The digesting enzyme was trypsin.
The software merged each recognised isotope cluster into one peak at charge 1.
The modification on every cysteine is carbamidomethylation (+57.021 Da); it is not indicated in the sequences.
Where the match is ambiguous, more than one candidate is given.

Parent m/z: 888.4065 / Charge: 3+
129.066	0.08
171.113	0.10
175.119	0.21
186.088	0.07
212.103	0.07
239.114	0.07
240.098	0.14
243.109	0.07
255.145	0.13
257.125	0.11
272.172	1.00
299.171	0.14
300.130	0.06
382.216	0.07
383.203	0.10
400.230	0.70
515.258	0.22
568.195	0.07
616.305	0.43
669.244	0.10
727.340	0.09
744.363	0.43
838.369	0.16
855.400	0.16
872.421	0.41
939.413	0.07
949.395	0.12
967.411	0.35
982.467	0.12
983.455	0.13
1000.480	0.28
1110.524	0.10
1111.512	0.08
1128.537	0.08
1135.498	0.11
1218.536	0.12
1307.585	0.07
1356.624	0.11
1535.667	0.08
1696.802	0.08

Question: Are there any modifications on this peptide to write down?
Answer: No reportable modification.

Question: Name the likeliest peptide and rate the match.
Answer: LGQTADDHEPATAGGNQQQQTDQPR 0.99

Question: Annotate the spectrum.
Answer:
129.066 internal AG
171.113 b2
175.119 y1
186.088 internal GQ
243.109 internal NQ
255.145 y2-NH3
257.125 internal QQ
272.172 y2
299.171 b3
300.130 internal GNQ
383.203 y3-NH3
400.230 y3
515.258 y4
616.305 y5
727.340 y6-NH3
744.363 y6
838.369 b8
855.400 y7-NH3
872.421 y7
939.413 a9
949.395 b9-H2O
967.411 b9
982.467 y8-H2O
983.455 y8-NH3
1000.480 y8
1110.524 y9-H2O
1111.512 y9-NH3
1128.537 y9
1135.498 b11
1218.536 b12-H2O
1307.585 b13
1356.624 y12
1535.667 b16
1696.802 y16

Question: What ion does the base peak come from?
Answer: The signal at m/z 272.172 corresponds to y2, namely the last 2 residues (PR), charge 1+.

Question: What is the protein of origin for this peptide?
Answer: SFRICE_006137 (SFRICE_006137, A0A2H1VIJ3, Spodoptera frugiperda), residues 273 to 297; number of other genes with the same peptide: 1.

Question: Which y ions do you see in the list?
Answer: y1, y2, y3, y4, y5, y6, y7, y8, y9, y12 and y16.

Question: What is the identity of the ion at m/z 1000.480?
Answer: Identity of m/z 1000.480: y8 - the last 8 residues (QQQTDQPR), charge 1+.